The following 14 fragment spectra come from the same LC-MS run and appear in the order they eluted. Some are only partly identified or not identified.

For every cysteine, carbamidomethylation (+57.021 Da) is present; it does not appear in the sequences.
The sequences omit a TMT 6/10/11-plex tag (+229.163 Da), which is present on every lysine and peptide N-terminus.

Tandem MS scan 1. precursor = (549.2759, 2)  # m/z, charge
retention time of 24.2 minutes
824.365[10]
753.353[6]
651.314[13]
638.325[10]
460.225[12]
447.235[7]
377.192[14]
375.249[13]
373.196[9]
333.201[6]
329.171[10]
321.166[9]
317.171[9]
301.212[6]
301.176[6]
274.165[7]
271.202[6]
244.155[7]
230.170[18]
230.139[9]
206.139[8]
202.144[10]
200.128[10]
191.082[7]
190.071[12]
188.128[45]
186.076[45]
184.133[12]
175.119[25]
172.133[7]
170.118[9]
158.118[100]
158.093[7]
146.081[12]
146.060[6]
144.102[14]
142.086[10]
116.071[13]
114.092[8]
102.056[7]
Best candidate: DDSSW[Trp->Kynurenin]VR (0.40)
Peaks accounted for:
158.093 y1-NH3
175.119 y1
230.170 tag ion
447.235 y3-NH3
460.225 b2
638.325 y5
753.353 y6
824.365 b5

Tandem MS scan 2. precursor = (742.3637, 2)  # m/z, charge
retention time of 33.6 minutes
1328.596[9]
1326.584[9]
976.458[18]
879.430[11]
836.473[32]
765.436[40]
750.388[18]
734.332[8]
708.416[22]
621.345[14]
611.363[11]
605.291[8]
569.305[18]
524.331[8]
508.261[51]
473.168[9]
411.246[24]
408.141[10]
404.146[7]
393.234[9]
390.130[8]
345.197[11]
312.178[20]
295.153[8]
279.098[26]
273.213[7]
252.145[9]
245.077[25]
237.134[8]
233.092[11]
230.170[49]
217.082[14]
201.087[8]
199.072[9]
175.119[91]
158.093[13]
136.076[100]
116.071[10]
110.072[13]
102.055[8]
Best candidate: YDIEEE[Methyl]GTER (0.45); or YDIEEEGTE[Methyl]R (0.40)
Positional isomers that this scan does not fully resolve.
Peaks accounted for, taking the likeliest candidate:
102.055 Imm-E
136.076 Imm-Y
158.093 y1-NH3
175.119 y1
201.087 int. E[Methyl]G
230.170 tag ion
393.234 b1
508.261 b2
605.291 y5
621.345 b3
734.332 y6
750.388 b4
879.430 b5
976.458 y8

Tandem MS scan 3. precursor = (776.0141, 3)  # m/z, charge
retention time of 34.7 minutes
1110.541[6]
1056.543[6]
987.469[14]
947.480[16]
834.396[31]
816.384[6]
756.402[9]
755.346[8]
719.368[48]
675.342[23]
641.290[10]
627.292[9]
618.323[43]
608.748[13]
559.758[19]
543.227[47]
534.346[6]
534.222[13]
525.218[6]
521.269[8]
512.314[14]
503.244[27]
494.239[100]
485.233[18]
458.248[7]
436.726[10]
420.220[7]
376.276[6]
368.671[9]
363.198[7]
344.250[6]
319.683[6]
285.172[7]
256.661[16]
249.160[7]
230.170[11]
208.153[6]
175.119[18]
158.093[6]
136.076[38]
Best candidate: RGS[Phospho]GSSEDMYLDTPTSASR (0.98)
Precursor mass error: +2.5 ppm; Matched intensity: 78%; Order not shown by the fragments: R1-D8, S16-S18
Peaks accounted for:
136.076 Imm-Y
158.093 y1-NH3
175.119 y1
230.170 tag ion
256.661 b3-H3PO4^2+
285.172 b4-H3PO4^2+
368.671 b5-H2O^2+
420.220 y4
436.726 b7-H3PO4^2+
494.239 b8-H3PO4^2+
512.314 b3-H3PO4
521.269 y5
534.222 b8-H2O^2+
543.227 b8^2+
559.758 b9-H3PO4^2+
608.748 b9^2+
618.323 y6
641.290 b10-H3PO4^2+
719.368 y7
755.346 b12-H3PO4^2+
816.384 y8-H2O
834.396 y8
947.480 y9
987.469 b8-H3PO4
1110.541 y10

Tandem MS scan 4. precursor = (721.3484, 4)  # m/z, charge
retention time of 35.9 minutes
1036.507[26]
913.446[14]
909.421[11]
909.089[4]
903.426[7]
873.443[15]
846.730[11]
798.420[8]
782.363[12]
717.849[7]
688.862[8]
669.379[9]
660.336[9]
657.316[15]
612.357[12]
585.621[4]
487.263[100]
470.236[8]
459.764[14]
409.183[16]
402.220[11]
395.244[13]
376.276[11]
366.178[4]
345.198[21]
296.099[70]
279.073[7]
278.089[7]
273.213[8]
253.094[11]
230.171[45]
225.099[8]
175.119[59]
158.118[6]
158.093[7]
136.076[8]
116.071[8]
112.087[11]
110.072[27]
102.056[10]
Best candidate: DGPLGEDSERYDEE[Methyl]EEAAKDR (0.25); or DGPLGEDSERYDE[Methyl]EEEAAKDR (0.25); or DGPLGEDSERYDEEE[Methyl]EAAKDR (0.25); or DGPLGEDSERYDEEEE[Methyl]AAKDR (0.05)
Positional isomers that this scan does not fully resolve.
Peaks accounted for, taking the likeliest candidate:
102.056 Imm-E
112.087 Imm-R-NH3
136.076 Imm-Y
158.093 y1-NH3
175.119 y1
230.171 tag ion
345.198 b1
395.244 y5^2+
402.220 b2
459.764 y6^2+
612.357 b4
657.316 y14^3+
660.336 y9^2+
669.379 b5
717.849 y10^2+
782.363 b12^2+
798.420 b6
846.730 y20^3+
903.426 b20^3+
913.446 b7

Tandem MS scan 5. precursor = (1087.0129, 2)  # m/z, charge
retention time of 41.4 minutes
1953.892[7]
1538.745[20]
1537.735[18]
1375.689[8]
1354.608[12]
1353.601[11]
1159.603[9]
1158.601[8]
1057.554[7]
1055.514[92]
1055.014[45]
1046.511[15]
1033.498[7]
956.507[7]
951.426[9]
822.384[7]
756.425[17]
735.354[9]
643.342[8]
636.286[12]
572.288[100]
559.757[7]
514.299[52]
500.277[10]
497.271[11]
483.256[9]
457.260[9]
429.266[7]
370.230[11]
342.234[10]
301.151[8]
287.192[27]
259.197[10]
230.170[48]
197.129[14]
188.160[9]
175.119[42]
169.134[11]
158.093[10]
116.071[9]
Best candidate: GM[Oxidation]SDYSETTAEIEPVE[Methyl]R (0.90)
Precursor mass error: +0.8 ppm; Matched intensity: 83%; Order not shown by the fragments: M2-D4, Y5-E7, A10-E11, P14-E16
Peaks accounted for:
158.093 y1-NH3
175.119 y1
230.170 tag ion
259.197 a1
287.192 b1
301.151 y2-NH3
370.230 b2-CH4SO
457.260 b3-CH4SO
497.271 y4-NH3
514.299 y4
572.288 b4-CH4SO
636.286 b4
643.342 y5
735.354 b5-CH4SO
756.425 y6
822.384 b6-CH4SO
951.426 b7-CH4SO
956.507 y8
1055.014 p-CH4SO^2+
1055.514 p-CH4SO^2+ isotope
1057.554 y9
1158.601 y10
1159.603 y10 isotope
1353.601 b11-CH4SO
1354.608 b11-CH4SO isotope
1537.735 y13
1538.745 y13 isotope

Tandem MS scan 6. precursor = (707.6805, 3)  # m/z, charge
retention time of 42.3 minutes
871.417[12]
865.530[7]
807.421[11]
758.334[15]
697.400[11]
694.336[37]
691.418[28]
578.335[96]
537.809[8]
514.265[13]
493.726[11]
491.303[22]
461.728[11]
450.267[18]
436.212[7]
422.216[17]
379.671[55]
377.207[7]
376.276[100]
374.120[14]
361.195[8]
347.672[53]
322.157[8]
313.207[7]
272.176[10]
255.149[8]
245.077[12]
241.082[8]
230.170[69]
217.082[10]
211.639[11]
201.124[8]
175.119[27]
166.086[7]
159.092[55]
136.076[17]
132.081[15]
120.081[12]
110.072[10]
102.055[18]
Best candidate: M[Oxidation]HEDIN[Deamidated]EEWISDK (0.98)
Precursor mass error: +2.8 ppm; Matched intensity: 73%; Order not shown by the fragments: E7-W9
Peaks accounted for:
102.055 Imm-E
110.072 Imm-H
159.092 Imm-W
201.124 int. IS
217.082 int. ED-CO
230.170 tag ion
245.077 int. ED
322.157 b3^2+
374.120 int. N[Deamidated]EE
376.276 y1
377.207 b1
379.671 b4^2+
436.212 b5^2+
450.267 b2-CH4SO
491.303 y2
493.726 b6^2+
514.265 b2
578.335 y3
691.418 y4
694.336 b4-CH4SO
758.334 b4
807.421 b5-CH4SO
871.417 b5

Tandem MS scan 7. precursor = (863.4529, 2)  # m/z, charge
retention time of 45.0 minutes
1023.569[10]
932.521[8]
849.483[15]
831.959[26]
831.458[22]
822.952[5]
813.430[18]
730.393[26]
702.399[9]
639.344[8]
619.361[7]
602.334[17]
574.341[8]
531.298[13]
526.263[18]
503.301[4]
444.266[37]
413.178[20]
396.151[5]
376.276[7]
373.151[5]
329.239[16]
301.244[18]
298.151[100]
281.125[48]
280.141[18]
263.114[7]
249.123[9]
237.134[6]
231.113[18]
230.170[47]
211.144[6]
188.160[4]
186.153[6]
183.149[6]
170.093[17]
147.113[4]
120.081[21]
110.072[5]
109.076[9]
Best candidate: unassigned

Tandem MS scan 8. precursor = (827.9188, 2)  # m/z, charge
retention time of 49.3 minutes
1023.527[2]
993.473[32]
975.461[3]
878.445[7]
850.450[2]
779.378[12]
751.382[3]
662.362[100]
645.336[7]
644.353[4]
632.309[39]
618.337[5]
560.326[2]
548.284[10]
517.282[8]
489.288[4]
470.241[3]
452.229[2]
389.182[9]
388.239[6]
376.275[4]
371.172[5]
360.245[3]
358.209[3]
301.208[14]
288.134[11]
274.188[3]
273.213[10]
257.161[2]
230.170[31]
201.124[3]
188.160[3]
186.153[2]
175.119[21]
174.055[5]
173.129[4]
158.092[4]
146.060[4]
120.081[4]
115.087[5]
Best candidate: ASEDFVDPW[Trp->Kynurenin]TVR (0.90)
Precursor mass error: +1.8 ppm; Matched intensity: 91%; Order not shown by the fragments: P8-T10
Peaks accounted for:
120.081 Imm-F
158.092 y1-NH3
173.129 int. TV-CO
175.119 y1
201.124 int. TV
230.170 tag ion
257.161 y2-NH3
273.213 a1
274.188 y2
288.134 int. PW[Trp->Kynurenin]
301.208 b1
358.209 y3-NH3
360.245 a2
371.172 int. PW[Trp->Kynurenin]T-H2O
388.239 b2
389.182 int. PW[Trp->Kynurenin]T
489.288 a3
517.282 b3
548.284 y4-NH3
632.309 b4
644.353 y5-H2O
645.336 y5-NH3
662.362 y5
751.382 a5
779.378 b5
850.450 a6
878.445 b6
975.461 b7-H2O
993.473 b7
1023.527 y8

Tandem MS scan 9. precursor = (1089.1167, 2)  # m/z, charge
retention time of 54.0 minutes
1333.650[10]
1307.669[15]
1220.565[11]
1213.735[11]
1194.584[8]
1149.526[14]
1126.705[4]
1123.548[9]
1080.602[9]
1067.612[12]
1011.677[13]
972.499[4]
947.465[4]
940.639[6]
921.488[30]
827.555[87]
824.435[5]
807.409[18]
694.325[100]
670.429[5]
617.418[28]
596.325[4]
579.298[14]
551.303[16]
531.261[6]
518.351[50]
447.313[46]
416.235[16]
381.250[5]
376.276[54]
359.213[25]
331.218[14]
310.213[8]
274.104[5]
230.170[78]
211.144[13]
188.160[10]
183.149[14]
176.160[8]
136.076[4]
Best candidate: EGYDLRSDAIPIVAAK with an M+1 precursor (0.90)
Matched intensity: 79%; Order not shown by the fragments: P11-I12
Peaks accounted for:
136.076 Imm-Y
183.149 int. IP-CO
211.144 int. IP
230.170 tag ion
274.104 int. SDA
310.213 int. PIV
331.218 a1
359.213 b1
376.276 y1
381.250 int. PIVA
416.235 b2
447.313 y2
518.351 y3
551.303 a3
579.298 b3
617.418 y4
694.325 b4
807.409 b5
827.555 y6
940.639 y7
1011.677 y8
1126.705 y9
1213.735 y10

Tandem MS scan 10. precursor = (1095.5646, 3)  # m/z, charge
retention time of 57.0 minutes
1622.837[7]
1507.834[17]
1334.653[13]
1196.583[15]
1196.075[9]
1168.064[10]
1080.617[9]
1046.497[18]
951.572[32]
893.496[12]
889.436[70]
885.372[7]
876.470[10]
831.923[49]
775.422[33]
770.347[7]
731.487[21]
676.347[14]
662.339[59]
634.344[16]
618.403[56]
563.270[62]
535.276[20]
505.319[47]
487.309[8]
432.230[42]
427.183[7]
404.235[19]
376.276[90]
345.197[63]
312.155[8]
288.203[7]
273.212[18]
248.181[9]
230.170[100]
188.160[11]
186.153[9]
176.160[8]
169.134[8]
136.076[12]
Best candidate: DSMVLTW[Dioxidation]TRPVDDGGAEIEGYILEK (0.85)
Precursor mass error: +1.0 ppm; Matched intensity: 90%; Order not shown by the fragments: W7-R9, P10-D12, G14-E17
Peaks accounted for:
136.076 Imm-Y
230.170 tag ion
312.155 int. PVD
345.197 b1
376.276 y1
404.235 a2
427.183 int. PVDD
432.230 b2
487.309 y2-H2O
505.319 y2
535.276 a3
563.270 b3
618.403 y3
634.344 a4
662.339 b4
676.347 b9^2+
731.487 y4
775.422 b5
831.923 b12^2+
876.470 b6
889.436 b13^2+
951.572 y6
1046.497 b17^2+
1080.617 y7
1196.075 b20^2+
1196.583 b20^2+ isotope
1334.653 b9-NH3
1507.834 y12
1622.837 y13

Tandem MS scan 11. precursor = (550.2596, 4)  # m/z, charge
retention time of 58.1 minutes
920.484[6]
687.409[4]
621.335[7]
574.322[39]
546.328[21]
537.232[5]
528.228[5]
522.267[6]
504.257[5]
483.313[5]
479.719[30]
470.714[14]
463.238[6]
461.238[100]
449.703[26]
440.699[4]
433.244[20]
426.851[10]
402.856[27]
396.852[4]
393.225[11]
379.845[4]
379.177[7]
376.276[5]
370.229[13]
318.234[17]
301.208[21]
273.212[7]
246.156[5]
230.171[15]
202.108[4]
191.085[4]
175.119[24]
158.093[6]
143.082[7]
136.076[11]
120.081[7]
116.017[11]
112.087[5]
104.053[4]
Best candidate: ACLISMGYDLGEVEFAR and a calcium ion in place of two protons (+37.947 Da), position not fixed by the fragments (0.90)
Peaks accounted for:
104.053 Imm-M
112.087 Imm-R-NH3
120.081 Imm-F
136.076 Imm-Y
158.093 y1-NH3
175.119 y1
230.171 tag ion
246.156 y2
273.212 a1
301.208 b1
393.225 y3
433.244 a2
461.238 b2
470.714 y8-H2O^2+
479.719 y8^2+
504.257 y4-H2O
522.267 y4
528.228 y9-H2O^2+
537.232 y9^2+
546.328 a3
574.322 b3
621.335 y5
687.409 b4

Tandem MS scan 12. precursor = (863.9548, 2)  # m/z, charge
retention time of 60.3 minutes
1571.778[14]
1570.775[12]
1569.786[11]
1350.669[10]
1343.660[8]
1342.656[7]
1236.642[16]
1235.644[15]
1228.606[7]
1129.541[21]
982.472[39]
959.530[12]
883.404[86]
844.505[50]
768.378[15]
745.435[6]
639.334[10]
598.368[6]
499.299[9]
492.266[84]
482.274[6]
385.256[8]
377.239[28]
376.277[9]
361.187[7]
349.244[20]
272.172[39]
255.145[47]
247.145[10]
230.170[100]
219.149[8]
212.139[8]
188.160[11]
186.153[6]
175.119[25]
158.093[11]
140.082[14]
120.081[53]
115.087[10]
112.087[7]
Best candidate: FDFEDVFVNIPR (0.99)
Precursor mass error: +1.2 ppm; Matched intensity: 89%; Order not shown by the fragments: none
Peaks accounted for:
112.087 Imm-R-NH3
120.081 Imm-F
158.093 y1-NH3
175.119 y1
219.149 int. VF-CO
230.170 tag ion
247.145 int. VF
255.145 y2-NH3
272.172 y2
349.244 a1
361.187 int. FVN
377.239 b1
385.256 y3
482.274 y4-NH3
492.266 b2
499.299 y4
598.368 y5
639.334 b3
745.435 y6
768.378 b4
844.505 y7
883.404 b5
959.530 y8
982.472 b6
1129.541 b7
1228.606 b8
1235.644 y10
1236.642 y10 isotope
1342.656 b9
1343.660 b9 isotope
1350.669 y11

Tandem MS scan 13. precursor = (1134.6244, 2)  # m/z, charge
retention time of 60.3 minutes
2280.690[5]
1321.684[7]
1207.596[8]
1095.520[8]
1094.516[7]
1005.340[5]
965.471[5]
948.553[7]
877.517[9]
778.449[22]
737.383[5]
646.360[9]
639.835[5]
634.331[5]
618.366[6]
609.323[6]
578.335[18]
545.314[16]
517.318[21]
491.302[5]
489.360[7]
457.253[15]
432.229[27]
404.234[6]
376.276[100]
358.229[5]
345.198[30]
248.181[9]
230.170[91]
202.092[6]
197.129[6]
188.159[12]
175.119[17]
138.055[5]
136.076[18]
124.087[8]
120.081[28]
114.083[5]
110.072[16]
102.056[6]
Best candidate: DSITTW[Dioxidation]EILAVSLSDK (0.85)
Precursor mass error: +1.8 ppm; Matched intensity: 67%; Order not shown by the fragments: T5-W6, S12-L13
Peaks accounted for:
102.056 Imm-E
230.170 tag ion
345.198 b1
376.276 y1
404.234 a2
432.229 b2
491.302 y2
517.318 a3
545.314 b3
578.335 y3
618.366 a4
646.360 b4
778.449 y5
877.517 y6
948.553 y7
965.471 b6
1094.516 b7
1095.520 b7 isotope
1207.596 b8

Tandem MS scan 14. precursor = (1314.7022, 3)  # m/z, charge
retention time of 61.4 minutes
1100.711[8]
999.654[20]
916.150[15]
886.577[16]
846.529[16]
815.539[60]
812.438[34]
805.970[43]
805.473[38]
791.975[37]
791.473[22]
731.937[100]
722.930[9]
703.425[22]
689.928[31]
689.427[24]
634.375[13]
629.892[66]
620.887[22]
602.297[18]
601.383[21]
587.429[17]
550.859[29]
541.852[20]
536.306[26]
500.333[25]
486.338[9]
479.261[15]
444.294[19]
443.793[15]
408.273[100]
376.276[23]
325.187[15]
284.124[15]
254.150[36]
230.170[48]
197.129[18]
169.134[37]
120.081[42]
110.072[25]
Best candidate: KLDALTTGFGFPVGAATLADEVGVDVAQHVAEDLG (0.90)
Precursor mass error: +0.5 ppm; Matched intensity: 73%; Order not shown by the fragments: L2-D3, P12-G35
Peaks accounted for:
110.072 Imm-H
120.081 Imm-F
169.134 int. PV-CO
197.129 int. PV
230.170 tag ion
254.150 int. PVG
325.187 int. PVGA
408.273 b3^2+
443.793 b4^2+
500.333 b5^2+
541.852 b6-H2O^2+
550.859 b6^2+
587.429 b1
601.383 b7^2+
620.887 b8-H2O^2+
629.892 b8^2+
703.425 b9^2+
722.930 b10-H2O^2+
731.937 b10^2+
805.473 b11^2+
805.970 b11^2+ isotope
815.539 b3
886.577 b4
999.654 b5
1100.711 b6

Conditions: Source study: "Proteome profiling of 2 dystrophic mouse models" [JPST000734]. Sample origin: Mus musculus. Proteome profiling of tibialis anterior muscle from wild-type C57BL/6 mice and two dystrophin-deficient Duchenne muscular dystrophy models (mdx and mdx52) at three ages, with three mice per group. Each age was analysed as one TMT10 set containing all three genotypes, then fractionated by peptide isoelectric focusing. The proteins were cleaved with trypsin. The instrument was Q Exactive, and the fragmentation method was HCD.